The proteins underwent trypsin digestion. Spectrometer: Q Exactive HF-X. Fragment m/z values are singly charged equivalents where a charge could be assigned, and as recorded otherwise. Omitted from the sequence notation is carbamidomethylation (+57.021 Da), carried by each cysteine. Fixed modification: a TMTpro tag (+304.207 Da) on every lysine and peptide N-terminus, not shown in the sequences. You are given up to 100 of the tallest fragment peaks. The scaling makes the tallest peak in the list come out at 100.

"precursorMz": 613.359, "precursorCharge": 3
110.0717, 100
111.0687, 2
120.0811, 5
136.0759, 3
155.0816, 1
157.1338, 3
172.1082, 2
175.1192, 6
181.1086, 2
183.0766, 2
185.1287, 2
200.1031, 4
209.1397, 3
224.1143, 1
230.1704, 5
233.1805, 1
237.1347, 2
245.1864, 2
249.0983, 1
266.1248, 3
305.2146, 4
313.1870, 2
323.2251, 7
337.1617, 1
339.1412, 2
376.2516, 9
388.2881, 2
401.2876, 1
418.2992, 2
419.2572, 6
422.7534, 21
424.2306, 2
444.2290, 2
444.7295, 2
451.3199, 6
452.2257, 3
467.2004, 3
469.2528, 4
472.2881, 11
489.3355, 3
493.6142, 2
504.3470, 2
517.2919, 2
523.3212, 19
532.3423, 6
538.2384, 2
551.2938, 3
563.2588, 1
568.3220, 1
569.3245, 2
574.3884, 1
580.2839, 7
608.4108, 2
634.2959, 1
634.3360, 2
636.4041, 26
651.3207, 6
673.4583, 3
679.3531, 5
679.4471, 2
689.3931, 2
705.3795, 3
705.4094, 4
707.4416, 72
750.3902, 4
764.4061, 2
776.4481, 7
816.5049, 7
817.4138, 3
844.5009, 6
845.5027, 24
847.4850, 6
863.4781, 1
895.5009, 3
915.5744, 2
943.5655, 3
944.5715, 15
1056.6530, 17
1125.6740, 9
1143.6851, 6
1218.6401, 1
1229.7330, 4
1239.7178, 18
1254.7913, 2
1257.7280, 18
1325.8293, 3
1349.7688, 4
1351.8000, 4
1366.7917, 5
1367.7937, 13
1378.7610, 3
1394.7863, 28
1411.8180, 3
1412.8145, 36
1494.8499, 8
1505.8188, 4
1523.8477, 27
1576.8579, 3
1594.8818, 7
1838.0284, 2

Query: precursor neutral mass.
1837.055 Da; that is (m/z − 1.00728) times 3.

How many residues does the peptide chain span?
14 amino acid residues.

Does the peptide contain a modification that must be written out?
Modifications to report: none.

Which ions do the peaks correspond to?
245.1864 (y2+) | 895.5009 (y8+) | 376.2516 (b1+) | 523.3212 (b2+) | 636.4041 (b3+) | 707.4416 (b4+) | 844.5009 (b5+) | 422.7534 (b5++) | 943.5655 (b6+) | 472.2881 (b6++) | 1056.6530 (b7+) | 1143.6851 (b8+) | 1257.7280 (b9+) | 1394.7863 (b10+) | 764.4061 (y7-H2O+) | 1125.6740 (b8-H2O+) | 1239.7178 (b9-H2O+) | 1505.8188 (b11-NH3+) | 1576.8579 (b12-NH3+) | 608.4108 (a3+) | 679.4471 (a4+) | 816.5049 (a5+) | 915.5744 (a6+) | 1229.7330 (a9+) | 1366.7917 (a10+) | 157.1338 (int LA-CO) | 172.1082 (int QA-CO) | 185.1287 (int LA) | 200.1031 (int QA) | 209.1397 (int HV-CO) | 237.1347 (int HV) | 266.1248 (int HQ) | 313.1870 (int QAL) | 337.1617 (int HQA) | 339.1412 (int SNH) | 452.2257 (int LSNH) | 467.2004 (int SNHQ) | 469.2528 (int FLAH) | 110.0717 (imm H) | 120.0811 (imm F) | 305.2146 (intact tag)

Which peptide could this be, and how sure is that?
AFLAHVLSNHQALL
Certainty: 99%
Other candidates: -